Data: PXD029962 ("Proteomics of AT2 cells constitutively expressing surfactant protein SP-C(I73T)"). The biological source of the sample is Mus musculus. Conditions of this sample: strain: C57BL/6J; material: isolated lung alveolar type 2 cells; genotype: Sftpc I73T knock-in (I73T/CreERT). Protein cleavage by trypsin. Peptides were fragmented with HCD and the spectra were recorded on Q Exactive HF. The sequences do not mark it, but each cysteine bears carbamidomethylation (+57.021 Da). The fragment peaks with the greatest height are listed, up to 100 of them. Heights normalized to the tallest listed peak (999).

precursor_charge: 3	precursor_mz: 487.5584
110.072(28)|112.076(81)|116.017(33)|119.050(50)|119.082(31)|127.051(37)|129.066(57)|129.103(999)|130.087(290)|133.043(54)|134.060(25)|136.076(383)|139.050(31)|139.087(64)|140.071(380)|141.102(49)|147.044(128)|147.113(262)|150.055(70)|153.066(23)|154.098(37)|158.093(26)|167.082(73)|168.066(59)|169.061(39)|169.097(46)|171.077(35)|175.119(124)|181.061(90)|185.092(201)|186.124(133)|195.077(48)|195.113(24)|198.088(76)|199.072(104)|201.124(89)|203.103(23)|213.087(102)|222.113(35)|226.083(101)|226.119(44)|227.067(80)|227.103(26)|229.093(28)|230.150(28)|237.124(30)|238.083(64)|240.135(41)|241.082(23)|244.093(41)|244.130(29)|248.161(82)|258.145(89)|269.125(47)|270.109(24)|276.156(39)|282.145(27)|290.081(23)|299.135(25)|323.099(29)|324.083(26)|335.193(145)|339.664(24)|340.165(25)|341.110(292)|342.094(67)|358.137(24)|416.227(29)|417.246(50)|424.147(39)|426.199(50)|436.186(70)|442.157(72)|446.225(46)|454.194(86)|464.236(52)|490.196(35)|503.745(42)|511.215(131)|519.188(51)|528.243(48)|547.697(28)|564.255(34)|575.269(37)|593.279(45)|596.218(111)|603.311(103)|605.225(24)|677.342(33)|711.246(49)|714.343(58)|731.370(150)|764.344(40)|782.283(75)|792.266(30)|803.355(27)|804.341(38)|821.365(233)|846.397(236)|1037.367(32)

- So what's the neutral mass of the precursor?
  Take the m/z, subtract 1.00728, multiply what remains by 3, and you get 1459.653 Da.

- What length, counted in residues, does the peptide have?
  14 residues.

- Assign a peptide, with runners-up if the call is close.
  {"(-17.03)-QDDLGKGGNEESTK": 0.99}

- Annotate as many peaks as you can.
  y1 +K 147.11, y2 +T 248.16, y3 +S 335.19, y4 +E 464.24, y5 +E 593.28, y7 +GN 764.34, y8 +G 821.37, y10(2+) +GK 503.75, b2 +(-17.03)-QD 227.07, b3 +D 342.09, y1-18 129.10, y1-17 130.09, y2-18 230.15, y4-18 446.23, y5-18 575.27, y8-18 803.36, y8-17 804.34, b3-18 324.08, a2 199.07, GGN internal 229.09, GGNE internal 358.14

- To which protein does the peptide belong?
  Superoxide dismutase [Cu-Zn] (Sod1, P08228), residues 124 to 137.

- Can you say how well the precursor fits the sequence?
  The m/z calculates to 487.5548, so the error is +7.3 ppm.

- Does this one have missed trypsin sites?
  It contains 1, located after K6.

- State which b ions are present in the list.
  b2 and b3.